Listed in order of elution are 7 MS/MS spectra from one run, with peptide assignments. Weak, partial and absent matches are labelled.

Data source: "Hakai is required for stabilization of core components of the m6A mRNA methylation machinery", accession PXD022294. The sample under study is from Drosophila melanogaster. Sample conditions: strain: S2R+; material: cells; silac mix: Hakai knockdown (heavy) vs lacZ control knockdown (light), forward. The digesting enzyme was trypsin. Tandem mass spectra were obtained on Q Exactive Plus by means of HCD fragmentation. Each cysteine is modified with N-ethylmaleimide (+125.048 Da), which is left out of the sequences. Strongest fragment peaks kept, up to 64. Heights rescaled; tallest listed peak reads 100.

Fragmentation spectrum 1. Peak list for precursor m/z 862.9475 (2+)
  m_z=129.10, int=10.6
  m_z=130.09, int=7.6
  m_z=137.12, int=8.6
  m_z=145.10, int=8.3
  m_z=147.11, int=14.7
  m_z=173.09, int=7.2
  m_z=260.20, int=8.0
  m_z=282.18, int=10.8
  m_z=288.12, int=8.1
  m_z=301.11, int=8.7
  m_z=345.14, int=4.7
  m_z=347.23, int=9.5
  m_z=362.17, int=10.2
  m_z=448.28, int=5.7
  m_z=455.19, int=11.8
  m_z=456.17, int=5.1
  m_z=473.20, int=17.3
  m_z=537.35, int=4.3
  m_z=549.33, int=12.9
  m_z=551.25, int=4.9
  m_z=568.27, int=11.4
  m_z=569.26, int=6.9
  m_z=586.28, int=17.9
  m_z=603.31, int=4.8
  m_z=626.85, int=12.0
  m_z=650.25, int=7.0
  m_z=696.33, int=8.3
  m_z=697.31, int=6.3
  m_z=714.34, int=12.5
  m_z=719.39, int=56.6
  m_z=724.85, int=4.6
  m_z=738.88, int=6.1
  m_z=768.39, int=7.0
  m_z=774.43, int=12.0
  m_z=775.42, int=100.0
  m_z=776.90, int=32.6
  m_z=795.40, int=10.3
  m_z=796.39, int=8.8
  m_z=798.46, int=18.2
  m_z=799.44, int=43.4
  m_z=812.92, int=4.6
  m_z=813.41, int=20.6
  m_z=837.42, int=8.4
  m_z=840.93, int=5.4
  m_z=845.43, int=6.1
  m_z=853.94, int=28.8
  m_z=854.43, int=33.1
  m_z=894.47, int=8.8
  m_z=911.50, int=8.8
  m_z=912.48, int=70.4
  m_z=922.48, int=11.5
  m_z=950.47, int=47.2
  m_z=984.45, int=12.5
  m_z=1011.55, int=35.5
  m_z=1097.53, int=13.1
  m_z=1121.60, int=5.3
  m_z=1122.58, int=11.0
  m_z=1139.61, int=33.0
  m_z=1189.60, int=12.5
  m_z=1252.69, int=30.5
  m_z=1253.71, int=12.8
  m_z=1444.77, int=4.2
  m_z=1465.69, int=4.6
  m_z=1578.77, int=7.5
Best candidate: TADGQLQVHPQ[Deamidated]TTSLK (confidence 95%)
Backbone bonds with an ion: 13 of 15 | Protein's organism: Drosophila melanogaster | Observed mass: 1723.880 Da | Stretches of unproven order: T1-A2, P10-Q11
Labelled peaks:
y1: 147.11
y2: 260.20
y3: 347.23
y4: 448.28
y5: 549.33
y7: 775.42
y8: 912.48
y9: 1011.55
y10: 1139.61
y11: 1252.69
y11²⁺: 626.85
y13²⁺: 719.39
y14²⁺: 776.90
b2: 173.09
b3: 288.12
b4: 345.14
b5: 473.20
b6: 586.28
b7: 714.34
b8: 813.41
b9: 950.47
b14: 1465.69
b15: 1578.77
y1-H2O: 129.10
y1-NH3: 130.09
y8-H2O: 894.47
y10-H2O: 1121.60
y10-NH3: 1122.58
y14-NH3²⁺: 768.39
b5-H2O: 455.19
b5-NH3: 456.17
b6-H2O: 568.27
b6-NH3: 569.26
b7-H2O: 696.33
b7-NH3: 697.31
b8-H2O: 795.40
b8-NH3: 796.39
a2: 145.10
a9: 922.48
p-H2O²⁺: 853.94
p-NH3²⁺: 854.43
int(DGQ): 301.11

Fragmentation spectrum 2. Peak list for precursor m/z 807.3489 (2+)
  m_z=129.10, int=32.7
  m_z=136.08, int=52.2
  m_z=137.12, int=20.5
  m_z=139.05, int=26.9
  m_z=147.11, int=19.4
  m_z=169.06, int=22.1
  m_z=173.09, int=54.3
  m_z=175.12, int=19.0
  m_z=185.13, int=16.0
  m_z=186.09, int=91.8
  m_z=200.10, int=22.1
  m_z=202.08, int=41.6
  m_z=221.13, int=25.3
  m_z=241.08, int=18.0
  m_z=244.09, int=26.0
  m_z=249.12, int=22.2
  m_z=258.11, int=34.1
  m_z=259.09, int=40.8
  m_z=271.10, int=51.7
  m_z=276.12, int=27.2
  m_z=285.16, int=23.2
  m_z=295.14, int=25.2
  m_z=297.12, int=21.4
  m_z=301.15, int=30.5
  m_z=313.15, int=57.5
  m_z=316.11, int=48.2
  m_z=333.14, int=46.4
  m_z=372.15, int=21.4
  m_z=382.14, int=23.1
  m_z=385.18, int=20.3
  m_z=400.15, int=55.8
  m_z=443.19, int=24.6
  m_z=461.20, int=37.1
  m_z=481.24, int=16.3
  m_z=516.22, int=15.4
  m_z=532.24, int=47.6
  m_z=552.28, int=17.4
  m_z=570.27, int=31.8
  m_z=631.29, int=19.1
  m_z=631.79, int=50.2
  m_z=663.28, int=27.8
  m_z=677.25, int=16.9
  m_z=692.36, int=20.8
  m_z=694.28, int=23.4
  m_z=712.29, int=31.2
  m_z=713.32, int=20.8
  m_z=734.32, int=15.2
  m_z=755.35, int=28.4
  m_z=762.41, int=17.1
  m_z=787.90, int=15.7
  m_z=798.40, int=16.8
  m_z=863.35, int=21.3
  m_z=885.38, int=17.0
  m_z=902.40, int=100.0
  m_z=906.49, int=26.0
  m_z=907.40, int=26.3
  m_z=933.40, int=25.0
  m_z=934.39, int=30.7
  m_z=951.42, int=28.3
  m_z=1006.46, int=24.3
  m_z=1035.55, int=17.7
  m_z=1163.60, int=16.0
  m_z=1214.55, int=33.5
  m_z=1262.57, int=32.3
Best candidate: [Acetyl]-GGNEPTNPAAMAQGQE (confidence 35%) / something else (confidence 65%)
Observed mass: 1612.683 Da
Labelled peaks:
y2: 276.12
y3: 333.14
y4: 461.20
y5: 532.24
y6: 663.28
y7: 734.32
y9: 902.40
y12: 1214.55
b3: 271.10
b4: 400.15
b7: 712.29
b10: 951.42
y2-H2O: 258.11
y2-NH3: 259.09
y3-NH3: 316.11
y4-H2O: 443.19
y9-NH3: 885.38
b2-H2O: 139.05
b4-H2O: 382.14
b7-H2O: 694.28
b9-NH3: 863.35
b10-H2O: 933.40
b10-NH3: 934.39
a4: 372.15
int(QG): 186.09
int(AQ): 200.10
int(NE): 244.09
int(PTN-H2O): 295.14
int(PTN): 313.15
int(AQGQ): 385.18
int(PTNPA): 481.24
int(PTNPAA): 552.28
int(PAAMAQ): 570.27

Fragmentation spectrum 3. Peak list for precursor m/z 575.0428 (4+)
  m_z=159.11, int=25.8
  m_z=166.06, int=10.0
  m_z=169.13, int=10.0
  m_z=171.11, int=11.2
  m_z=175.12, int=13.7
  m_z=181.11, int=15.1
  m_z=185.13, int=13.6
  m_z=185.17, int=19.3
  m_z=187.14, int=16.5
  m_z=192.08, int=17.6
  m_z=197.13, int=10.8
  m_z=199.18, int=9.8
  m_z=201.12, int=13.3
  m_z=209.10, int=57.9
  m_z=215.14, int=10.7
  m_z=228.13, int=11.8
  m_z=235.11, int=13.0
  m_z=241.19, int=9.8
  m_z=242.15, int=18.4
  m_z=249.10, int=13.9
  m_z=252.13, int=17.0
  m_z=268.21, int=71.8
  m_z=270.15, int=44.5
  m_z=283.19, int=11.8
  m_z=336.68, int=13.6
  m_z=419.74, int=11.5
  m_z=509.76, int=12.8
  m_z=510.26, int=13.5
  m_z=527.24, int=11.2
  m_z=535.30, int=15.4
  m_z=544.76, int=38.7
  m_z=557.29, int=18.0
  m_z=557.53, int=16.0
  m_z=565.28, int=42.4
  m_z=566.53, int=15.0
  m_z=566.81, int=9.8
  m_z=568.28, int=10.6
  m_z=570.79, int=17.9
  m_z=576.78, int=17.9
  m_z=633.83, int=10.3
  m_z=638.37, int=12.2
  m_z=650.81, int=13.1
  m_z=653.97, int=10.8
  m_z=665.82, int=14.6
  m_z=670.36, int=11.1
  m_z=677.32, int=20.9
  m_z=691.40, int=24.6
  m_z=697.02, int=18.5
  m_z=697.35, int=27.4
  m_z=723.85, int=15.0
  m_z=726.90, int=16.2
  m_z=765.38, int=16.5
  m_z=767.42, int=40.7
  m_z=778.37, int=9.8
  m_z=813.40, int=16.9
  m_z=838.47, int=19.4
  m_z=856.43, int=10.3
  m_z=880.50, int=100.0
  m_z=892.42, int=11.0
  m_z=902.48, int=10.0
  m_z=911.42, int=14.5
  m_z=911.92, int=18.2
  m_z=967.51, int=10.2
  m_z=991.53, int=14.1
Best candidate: AHGIGVHSAEEIEEFGK[Label:13C(6)15N(2)]DDLK[Label:13C(6)15N(2)] (confidence 90%)
Backbone bonds with an ion: 8 of 20 | Observed mass: 2296.142 Da | Stretches of unproven order: A1-H2, G3-V6, S8-E11, I12-E13, G16-D19, L20-K21
Labelled peaks:
y2: 268.21
y6: 691.40
y7: 838.47
y7²⁺: 419.74
y8: 967.51
y14²⁺: 813.40
y19³⁺: 697.02
b2: 209.10
b6: 535.30
b7²⁺: 336.68
b11²⁺: 544.76
b13²⁺: 665.82
b19³⁺: 677.32
a2: 181.11
p-NH3⁴⁺: 570.79
int(GIG): 228.13
y19³⁺ 13C: 697.35

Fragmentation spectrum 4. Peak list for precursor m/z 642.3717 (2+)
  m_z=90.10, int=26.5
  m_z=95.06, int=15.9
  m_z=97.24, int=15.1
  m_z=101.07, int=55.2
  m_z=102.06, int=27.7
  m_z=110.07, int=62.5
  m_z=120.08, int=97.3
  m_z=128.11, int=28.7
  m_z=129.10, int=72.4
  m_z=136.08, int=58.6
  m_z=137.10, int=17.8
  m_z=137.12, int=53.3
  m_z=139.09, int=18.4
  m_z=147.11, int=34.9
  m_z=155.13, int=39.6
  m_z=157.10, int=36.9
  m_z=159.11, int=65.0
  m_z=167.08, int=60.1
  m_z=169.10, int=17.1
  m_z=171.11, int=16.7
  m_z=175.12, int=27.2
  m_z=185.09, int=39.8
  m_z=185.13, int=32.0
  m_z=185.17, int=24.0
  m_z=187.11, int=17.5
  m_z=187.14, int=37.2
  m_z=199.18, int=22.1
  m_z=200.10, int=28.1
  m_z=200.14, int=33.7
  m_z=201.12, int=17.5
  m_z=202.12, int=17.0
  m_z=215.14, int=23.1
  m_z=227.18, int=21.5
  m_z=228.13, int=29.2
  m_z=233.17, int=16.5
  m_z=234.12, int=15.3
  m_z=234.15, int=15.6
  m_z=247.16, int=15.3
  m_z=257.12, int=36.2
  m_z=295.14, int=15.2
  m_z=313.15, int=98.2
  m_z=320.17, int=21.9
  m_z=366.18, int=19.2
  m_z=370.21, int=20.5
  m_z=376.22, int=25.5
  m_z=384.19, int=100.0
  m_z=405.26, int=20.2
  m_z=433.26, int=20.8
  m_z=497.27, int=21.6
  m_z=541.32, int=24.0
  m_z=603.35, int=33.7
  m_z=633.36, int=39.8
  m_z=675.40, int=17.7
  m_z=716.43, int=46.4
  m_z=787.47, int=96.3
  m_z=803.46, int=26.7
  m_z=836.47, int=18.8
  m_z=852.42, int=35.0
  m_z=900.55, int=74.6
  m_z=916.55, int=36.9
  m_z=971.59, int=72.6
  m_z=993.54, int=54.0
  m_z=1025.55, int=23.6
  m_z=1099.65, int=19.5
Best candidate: [Acetyl]-AAQALAINISAAK (confidence 80%) / something else (confidence 20%)
Observed mass: 1282.729 Da
Labelled peaks:
y1: 147.11
y4: 376.22
y6: 603.35
y7: 716.43
y8: 787.47
y9: 900.55
y10: 971.59
y11: 1099.65
b2: 185.09
b3: 313.15
b4: 384.19
b5: 497.27
y1-H2O: 129.10
y2-H2O: 200.14
y2-NH3: 201.12
y11-H2O²⁺: 541.32
b2-H2O: 167.08
b3-H2O: 295.14
b4-H2O: 366.18
a2: 157.10
imm. Q: 101.07

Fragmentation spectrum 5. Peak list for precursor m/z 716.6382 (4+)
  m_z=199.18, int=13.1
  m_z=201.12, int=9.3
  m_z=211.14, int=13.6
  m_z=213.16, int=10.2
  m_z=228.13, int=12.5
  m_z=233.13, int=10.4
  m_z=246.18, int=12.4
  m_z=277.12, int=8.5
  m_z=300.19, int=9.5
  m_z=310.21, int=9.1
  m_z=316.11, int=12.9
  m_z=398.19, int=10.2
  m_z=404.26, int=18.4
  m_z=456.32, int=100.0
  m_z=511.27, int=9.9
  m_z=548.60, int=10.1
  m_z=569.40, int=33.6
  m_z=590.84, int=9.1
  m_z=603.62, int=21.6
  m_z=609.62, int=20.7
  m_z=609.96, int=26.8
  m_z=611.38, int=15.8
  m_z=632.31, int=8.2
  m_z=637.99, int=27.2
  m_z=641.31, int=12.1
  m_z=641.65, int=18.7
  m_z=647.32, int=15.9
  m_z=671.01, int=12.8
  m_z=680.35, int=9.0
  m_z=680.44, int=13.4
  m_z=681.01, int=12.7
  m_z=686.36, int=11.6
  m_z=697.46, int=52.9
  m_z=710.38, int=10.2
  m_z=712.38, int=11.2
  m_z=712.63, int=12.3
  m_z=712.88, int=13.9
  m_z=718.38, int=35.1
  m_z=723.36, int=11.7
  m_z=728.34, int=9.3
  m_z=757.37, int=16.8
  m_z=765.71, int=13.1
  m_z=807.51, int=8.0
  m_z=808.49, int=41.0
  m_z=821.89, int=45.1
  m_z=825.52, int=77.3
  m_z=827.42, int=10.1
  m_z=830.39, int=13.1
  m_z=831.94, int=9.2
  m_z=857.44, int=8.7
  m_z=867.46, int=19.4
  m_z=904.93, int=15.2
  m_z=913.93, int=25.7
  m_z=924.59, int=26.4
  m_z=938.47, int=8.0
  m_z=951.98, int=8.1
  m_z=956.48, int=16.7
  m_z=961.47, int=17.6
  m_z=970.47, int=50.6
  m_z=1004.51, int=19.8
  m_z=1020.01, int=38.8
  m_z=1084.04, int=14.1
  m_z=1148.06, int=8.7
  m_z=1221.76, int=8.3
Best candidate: M[Oxidation]LHLFGDKLW[Dioxidation]SHEPSLVQQIPLVK (confidence 80%) / something else (confidence 20%)
Observed mass: 2862.524 Da
Labelled peaks:
y2: 246.18
y4: 456.32
y5: 569.40
y6: 697.46
y7: 825.52
y8: 924.59
y11: 1221.76
y11²⁺: 611.38
b3: 398.19
b4: 511.27
b7: 830.39
b12²⁺: 757.37
b13²⁺: 821.89
b15²⁺: 913.93
b15³⁺: 609.62
b16²⁺: 970.47
b16³⁺: 647.32
b17²⁺: 1020.01
b17³⁺: 680.35
b18²⁺: 1084.04
b19²⁺: 1148.06
b19³⁺: 765.71
y6-NH3: 680.44
y7-NH3: 808.49
b15-H2O²⁺: 904.93
b16-H2O²⁺: 961.47
a2: 233.13
p-NH3⁴⁺: 712.38
int(SL): 201.12
int(IP): 211.14
int(LV): 213.16
int(VQ): 228.13
int(SLV): 300.19
int(PLV): 310.21
b15³⁺ 13C: 609.96
p-NH3⁴⁺ 13C: 712.63
p-NH3⁴⁺ 13C2: 712.88

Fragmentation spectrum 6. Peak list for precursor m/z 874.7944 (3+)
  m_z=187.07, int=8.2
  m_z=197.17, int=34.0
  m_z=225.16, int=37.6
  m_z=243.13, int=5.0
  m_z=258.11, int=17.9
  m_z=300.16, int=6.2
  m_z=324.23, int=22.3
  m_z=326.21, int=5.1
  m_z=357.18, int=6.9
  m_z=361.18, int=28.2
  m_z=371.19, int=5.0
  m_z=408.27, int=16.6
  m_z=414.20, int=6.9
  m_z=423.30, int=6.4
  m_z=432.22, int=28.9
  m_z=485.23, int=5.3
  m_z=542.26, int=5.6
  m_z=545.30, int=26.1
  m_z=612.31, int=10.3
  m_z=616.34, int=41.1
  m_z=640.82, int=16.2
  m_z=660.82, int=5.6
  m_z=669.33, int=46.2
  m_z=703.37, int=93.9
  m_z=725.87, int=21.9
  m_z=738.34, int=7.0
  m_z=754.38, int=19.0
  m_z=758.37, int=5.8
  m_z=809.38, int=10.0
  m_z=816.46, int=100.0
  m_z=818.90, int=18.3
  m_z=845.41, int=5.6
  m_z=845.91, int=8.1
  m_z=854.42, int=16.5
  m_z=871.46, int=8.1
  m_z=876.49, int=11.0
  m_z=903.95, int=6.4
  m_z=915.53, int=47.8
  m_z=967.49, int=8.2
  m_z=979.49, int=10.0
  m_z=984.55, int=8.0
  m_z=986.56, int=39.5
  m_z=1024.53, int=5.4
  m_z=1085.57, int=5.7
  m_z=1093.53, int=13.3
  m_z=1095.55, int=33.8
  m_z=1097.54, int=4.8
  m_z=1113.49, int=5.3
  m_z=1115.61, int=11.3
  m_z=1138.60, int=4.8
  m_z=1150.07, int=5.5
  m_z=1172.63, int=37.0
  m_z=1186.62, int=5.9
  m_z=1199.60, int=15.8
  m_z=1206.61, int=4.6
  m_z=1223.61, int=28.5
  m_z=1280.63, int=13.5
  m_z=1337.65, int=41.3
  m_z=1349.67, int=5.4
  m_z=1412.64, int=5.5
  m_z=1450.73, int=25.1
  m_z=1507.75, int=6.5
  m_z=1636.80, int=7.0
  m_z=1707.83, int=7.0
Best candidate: no reliable match
Observed mass: 2621.361 Da

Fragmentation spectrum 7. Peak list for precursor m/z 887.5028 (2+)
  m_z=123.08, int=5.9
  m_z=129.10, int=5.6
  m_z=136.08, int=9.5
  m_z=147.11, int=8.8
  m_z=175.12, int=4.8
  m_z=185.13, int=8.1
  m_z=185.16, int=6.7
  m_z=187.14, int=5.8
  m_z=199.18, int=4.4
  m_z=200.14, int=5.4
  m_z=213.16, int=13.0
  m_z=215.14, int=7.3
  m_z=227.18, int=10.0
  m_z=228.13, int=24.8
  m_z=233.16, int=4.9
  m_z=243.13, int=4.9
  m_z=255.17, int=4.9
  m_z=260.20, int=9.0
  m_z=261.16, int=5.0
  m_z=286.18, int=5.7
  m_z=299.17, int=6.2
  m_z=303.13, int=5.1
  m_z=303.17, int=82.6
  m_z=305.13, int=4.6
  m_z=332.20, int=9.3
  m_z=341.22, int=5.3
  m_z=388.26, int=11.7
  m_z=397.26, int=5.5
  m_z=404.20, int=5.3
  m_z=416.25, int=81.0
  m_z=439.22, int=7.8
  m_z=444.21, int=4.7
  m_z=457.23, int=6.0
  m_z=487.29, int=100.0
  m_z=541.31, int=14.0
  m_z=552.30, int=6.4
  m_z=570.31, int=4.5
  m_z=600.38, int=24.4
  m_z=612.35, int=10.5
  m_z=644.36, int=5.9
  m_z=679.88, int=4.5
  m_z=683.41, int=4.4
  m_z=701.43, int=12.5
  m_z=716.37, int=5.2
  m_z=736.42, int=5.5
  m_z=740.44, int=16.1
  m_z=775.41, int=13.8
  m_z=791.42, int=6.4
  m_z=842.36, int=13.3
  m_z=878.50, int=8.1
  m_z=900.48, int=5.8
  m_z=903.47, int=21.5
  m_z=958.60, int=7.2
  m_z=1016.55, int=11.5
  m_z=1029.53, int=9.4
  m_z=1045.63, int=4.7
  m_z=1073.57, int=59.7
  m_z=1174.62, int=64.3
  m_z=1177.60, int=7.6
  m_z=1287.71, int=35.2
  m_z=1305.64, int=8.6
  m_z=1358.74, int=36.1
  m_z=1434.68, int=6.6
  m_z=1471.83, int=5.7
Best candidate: [Acetyl]-LFIALTGIQYAGSHLK (confidence 85%) / something else (confidence 15%)
Backbone bonds with an ion: 13 of 15 | Observed mass: 1772.991 Da | Stretches of unproven order: L1-F2, G12-S13
Labelled peaks:
y1: 147.11
y2: 260.20
y3: 397.26
y5: 541.31
y6: 612.35
y7: 775.41
y8: 903.47
y9: 1016.55
y10: 1073.57
y11: 1174.62
y12: 1287.71
y12²⁺: 644.36
y13: 1358.74
y13²⁺: 679.88
y14: 1471.83
y14²⁺: 736.42
b2: 303.17
b3: 416.25
b4: 487.29
b5: 600.38
b6: 701.43
y1-H2O: 129.10
b6-H2O: 683.41
b7-H2O: 740.44
a3: 388.26
p-H2O²⁺: 878.50
int(IA): 185.13
int(LT-CO): 187.14
int(LT): 215.14
int(FI-CO): 233.16
int(FI): 261.16
int(ALT): 286.18
int(GIQ): 299.17
int(FIA): 332.20
imm. Y: 136.08